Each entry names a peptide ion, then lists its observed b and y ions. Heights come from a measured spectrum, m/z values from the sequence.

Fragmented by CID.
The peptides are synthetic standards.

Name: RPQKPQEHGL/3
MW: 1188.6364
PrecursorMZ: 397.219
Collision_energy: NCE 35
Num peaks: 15
132.102 50 y1
189.123 200 y2
254.161 160 b2
304.187 20 b5++
340.672 380 y6++
382.220 509 b3
432.738 30 b7++
455.225 20 y4
501.267 999 b8++
510.315 210 b4
517.275 120 y9++
529.778 549 b9++
583.283 20 y5
680.336 120 y6
864.469 10 b7

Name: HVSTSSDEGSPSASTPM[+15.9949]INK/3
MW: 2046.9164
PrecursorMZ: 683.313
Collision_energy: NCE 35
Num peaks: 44
237.135 18 b2
256.627 54 b5++
261.156 36 y2
309.668 54 y5++
360.191 18 y6++
374.240 36 y3
403.707 36 y7++
422.178 91 b8++
425.214 36 b4
439.226 36 y8++
450.688 54 b9++
482.742 18 y9++
494.204 291 b10++
512.246 73 b5
521.275 36 y4
531.268 981 y10++
542.731 36 b11++
574.784 73 y11++
586.247 109 b12++
599.278 73 b6
603.295 200 y12++
618.328 436 y5
621.765 254 b13++
665.281 999 b14++
667.816 145 y13++
714.305 73 b7
715.805 182 b15++
719.376 182 y6
725.330 36 y14++
764.332 36 b16++
768.846 36 y15++
806.408 381 y7
812.362 54 y16++
837.849 54 b17++
843.348 91 b8
877.445 109 y8
894.391 363 b18++
900.369 109 b9
906.402 36 y18++
951.413 145 b19++
964.477 91 y9
987.401 781 b10
1061.530 218 y10
1171.486 18 b12

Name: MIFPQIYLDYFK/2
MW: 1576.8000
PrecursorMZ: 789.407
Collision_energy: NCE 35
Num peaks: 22
245.132 60 b2
294.181 10 y2
392.200 150 b3
457.245 30 y3
545.284 20 y8++
572.271 60 y4
593.811 410 y9++
617.312 20 b5
667.345 999 y10++
685.356 50 y5
723.887 20 y11++
730.396 90 b6
848.419 110 y6
893.459 20 b7
961.503 60 y7
1006.543 30 b8
1089.562 20 y8
1121.570 30 b9
1186.614 739 y9
1284.633 20 b10
1333.683 230 y10
1431.702 10 b11

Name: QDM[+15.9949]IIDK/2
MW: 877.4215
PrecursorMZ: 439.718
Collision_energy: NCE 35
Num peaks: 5
147.113 83 y1
262.140 916 y2
375.224 999 y3
488.308 416 y4
635.343 83 y5

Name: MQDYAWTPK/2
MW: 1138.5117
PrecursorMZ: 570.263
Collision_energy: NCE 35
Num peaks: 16
244.166 110 y2
260.106 220 b2
301.668 20 y5++
345.213 230 y3
375.133 110 b3
504.743 120 y8++
531.293 110 y4
538.197 70 b4
602.330 140 y5
609.234 40 b5
765.393 190 y6
795.313 110 b6
880.420 999 y7
896.361 60 b7
993.413 10 b8
1008.479 120 y8

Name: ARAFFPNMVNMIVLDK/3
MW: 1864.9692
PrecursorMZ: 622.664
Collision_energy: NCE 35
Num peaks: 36
262.140 60 y2
299.183 10 b3
345.690 40 b6++
359.712 20 y6++
375.224 200 y3
402.711 110 b7++
416.733 80 y7++
446.251 60 b4
466.268 140 y8++
468.231 629 b8++
474.292 250 y4
517.766 879 b9++
531.788 250 y9++
574.787 250 b10++
587.376 460 y5
588.809 140 y10++
593.319 350 b5
637.336 170 y11++
640.307 270 b11++
690.372 70 b6
696.849 390 b12++
710.870 70 y12++
718.417 240 y6
746.384 569 b13++
784.404 30 y13++
802.926 300 b14++
804.415 180 b7
819.923 90 y14++
832.460 999 y7
860.439 170 b15++
931.528 290 y8
935.456 220 b8
1034.524 50 b9
1062.569 80 y9
1148.567 20 b10
1176.612 10 y10